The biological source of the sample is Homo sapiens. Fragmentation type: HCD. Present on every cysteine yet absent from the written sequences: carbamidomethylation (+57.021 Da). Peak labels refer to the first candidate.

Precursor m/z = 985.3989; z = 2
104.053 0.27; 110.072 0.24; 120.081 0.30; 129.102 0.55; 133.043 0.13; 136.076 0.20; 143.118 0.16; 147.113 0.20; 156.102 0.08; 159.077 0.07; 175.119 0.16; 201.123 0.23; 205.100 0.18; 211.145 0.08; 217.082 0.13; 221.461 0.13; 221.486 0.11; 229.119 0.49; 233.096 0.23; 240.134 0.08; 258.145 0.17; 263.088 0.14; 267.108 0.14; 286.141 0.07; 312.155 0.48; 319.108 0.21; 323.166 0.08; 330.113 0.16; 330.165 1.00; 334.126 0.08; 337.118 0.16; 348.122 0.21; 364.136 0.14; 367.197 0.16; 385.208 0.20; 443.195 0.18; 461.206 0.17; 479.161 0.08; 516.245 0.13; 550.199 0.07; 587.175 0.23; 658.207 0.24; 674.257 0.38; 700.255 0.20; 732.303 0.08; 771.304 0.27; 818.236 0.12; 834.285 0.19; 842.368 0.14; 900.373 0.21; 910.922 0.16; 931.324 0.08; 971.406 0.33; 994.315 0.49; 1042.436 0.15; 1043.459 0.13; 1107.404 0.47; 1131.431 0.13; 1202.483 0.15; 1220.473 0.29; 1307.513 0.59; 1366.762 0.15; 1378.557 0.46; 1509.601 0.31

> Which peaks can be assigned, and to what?
m/z 337.118: y3 +CGT
m/z 674.257: y6 +HEA
m/z 834.285: y7 +C
m/z 994.315: y8 +C
m/z 1107.404: y9 +L
m/z 1220.473: y10 +L
m/z 1307.513: y11 +S
m/z 1378.557: y12 +A
m/z 1509.601: y13 +M
m/z 229.119: b2 +LD
m/z 330.165: b3 +T
m/z 461.206: b4 +M
m/z 159.077: y2-H2O
m/z 319.108: y3-H2O
m/z 1202.483: y10-H2O
m/z 312.155: b3-H2O
m/z 443.195: b4-H2O
m/z 732.303: b7-H2O
m/z 201.123: a2
m/z 205.100: int(TM-CO)
m/z 217.082: int(DT)
m/z 233.096: int(TM)
m/z 263.088: int(MM)
m/z 267.108: int(HE)
m/z 330.113: int(DTM-H2O)
m/z 334.126: int(MMA)
m/z 348.122: int(DTM)
m/z 364.136: int(TMM)
m/z 479.161: int(DTMM)
m/z 104.053: imm M
m/z 110.072: imm H
m/z 133.043: imm C(cam)

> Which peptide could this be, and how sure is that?
- LDTMMASLLCCHEACGT: confident, 99%